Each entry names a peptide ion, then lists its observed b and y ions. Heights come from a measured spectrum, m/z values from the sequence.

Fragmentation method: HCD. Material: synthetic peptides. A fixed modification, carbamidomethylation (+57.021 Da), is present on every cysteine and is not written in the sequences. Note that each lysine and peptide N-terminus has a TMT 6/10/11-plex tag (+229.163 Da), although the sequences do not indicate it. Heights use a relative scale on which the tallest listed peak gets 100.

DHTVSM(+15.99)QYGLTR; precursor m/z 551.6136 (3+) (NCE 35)
175.119	47	y1
241.632	48	b2^2
276.167	18	y2
292.156	100	b3^2
341.690	12	b4^2
345.197	56	b1
385.206	31	b5^2
389.251	9	y3
446.272	93	y4
458.723	17	b6^2
482.256	99	b2
486.234	3	y8^2
522.753	14	b7^2
583.304	65	b3
609.336	93	y5
682.372	31	b4
737.394	69	y6
769.404	13	b5
884.429	6	y7
916.440	6	b6
971.461	31	y8
1070.530	4	y9

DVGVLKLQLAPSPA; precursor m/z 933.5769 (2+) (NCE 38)
187.108	61	y2
274.140	9	y3
345.197	24	b1
371.193	6	y4
442.230	1	y5
444.266	7	b2
501.287	11	b3
592.394	26	b7^2
600.355	16	b4
656.424	100	b8^2
712.966	47	b9^2
748.484	32	b10^2
840.527	5	b12^2
1070.697	9	b6
1153.714	2	y9
1183.781	6	b7
1266.798	2	y10
1311.840	9	b8
1424.924	4	b9
1495.961	3	b10

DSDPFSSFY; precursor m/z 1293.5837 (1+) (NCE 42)
182.081	1	y1
329.150	2	y2
345.197	50	b1
432.229	25	b2
547.256	100	b3
644.309	6	b4
791.377	3	b5
878.409	1	b6

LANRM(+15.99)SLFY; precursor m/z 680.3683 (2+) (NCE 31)
182.081	27	y1
329.150	80	y2
342.721	33	b4^2
343.254	51	b1
414.291	24	b2
416.239	10	b5^2
442.234	20	y3
459.755	17	b6^2
516.297	53	b7^2
528.334	17	b3
589.831	100	b8^2
684.435	11	b4
946.445	9	y7
1017.482	34	y8
1031.587	17	b7

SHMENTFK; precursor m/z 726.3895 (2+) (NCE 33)
317.202	74	b1
376.276	77	y1
454.261	100	b2
523.344	50	y2
568.292	68	y7^2
585.302	52	b3
624.392	33	y3
714.344	63	b4
738.435	70	y4
828.387	24	b5
867.477	80	y5
929.435	32	b6
998.518	58	y6
1135.577	25	y7

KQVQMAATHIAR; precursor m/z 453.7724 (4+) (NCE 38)
175.119	69	y1
246.156	21	y2
248.653	32	y4^2
294.218	7	b1^2
299.177	5	y5^2
334.696	2	y6^2
358.247	29	b2^2
359.240	50	y3
407.781	45	b3^2
471.810	100	b4^2
496.299	34	y4
537.331	60	b5^2
572.849	49	b6^2
597.347	17	y5
608.368	22	b7^2
658.892	4	b8^2
668.384	16	y6
739.421	9	y7
870.461	4	y8

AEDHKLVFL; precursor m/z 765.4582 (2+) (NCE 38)
279.170	3	y2
301.207	14	b1
430.250	15	b2
520.300	81	b5^2
545.277	92	b3
576.843	100	b6^2
626.377	86	b7^2
682.336	15	b4
699.911	25	b8^2
848.581	9	y5
985.640	23	y6
1039.594	1	b5
1100.667	3	y7
1229.709	2	y8

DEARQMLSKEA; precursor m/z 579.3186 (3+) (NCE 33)
345.197	76	b1
351.193	57	b4^2
415.222	15	b5^2
474.240	71	b2
480.742	10	b6^2
537.284	14	b7^2
545.277	27	b3
576.355	23	y3
580.800	13	b8^2
596.339	14	y8^2
631.858	100	y9^2
663.387	68	y4
696.379	62	y10^2
701.378	13	b4
776.472	39	y5
907.512	19	y6
1035.571	11	y7
1073.561	5	b7

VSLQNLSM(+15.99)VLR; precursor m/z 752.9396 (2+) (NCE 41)
175.119	100	y1
288.203	14	y2
311.173	3	y5^2
329.239	60	b1
387.271	19	y3
416.271	54	b2
529.355	43	b3
657.413	59	b4
771.456	81	b5
848.466	1	y7
884.540	25	b6
971.572	23	b7
1118.608	2	b8
1176.641	2	y10
1217.676	1	b9

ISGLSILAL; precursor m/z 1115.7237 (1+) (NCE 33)
343.254	24	b1
430.286	16	b2
487.308	25	b3
600.392	41	b4
687.424	100	b5
800.508	65	b6
913.592	59	b7
984.629	27	b8